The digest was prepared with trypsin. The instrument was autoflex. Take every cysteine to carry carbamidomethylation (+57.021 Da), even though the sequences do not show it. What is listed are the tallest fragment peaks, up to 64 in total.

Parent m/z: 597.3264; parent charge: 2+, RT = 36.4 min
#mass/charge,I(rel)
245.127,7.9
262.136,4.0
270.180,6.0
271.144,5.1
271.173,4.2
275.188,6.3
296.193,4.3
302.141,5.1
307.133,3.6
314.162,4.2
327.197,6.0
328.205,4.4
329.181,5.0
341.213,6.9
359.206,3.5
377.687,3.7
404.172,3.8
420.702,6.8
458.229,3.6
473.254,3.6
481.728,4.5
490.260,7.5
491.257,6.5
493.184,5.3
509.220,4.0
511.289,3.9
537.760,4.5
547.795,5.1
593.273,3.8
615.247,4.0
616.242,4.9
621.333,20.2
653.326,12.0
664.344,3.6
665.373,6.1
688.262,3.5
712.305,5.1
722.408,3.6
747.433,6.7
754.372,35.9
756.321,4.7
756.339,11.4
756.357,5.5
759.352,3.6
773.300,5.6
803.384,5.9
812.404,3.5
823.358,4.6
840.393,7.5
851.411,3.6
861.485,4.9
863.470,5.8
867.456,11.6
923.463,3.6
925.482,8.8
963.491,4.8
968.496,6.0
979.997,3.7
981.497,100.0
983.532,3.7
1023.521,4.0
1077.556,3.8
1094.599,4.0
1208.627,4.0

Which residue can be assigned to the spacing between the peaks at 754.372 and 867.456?
With a residue mass of 113.084, leucine or isoleucine (L/I) matches the gap of 113.084.

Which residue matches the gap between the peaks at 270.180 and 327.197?
The match is glycine (G): gap 57.017, residue mass 57.021.

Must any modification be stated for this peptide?
Negative.

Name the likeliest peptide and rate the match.
VIGGITYSEVR
Reliability: near certain, 99%

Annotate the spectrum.
270.180	b3
327.197	b4
329.181	int. GGIT
377.687	y6(2+)
490.260	y4
491.257	y9(2+)
547.795	y10(2+)
653.326	y5
754.372	y6
867.456	y7
963.491	y9-H2O
981.497	y9
1077.556	y10-NH3
1094.599	y10

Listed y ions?
y4, y5, y6, y7, y9 and y10.

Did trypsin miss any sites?
No site was missed.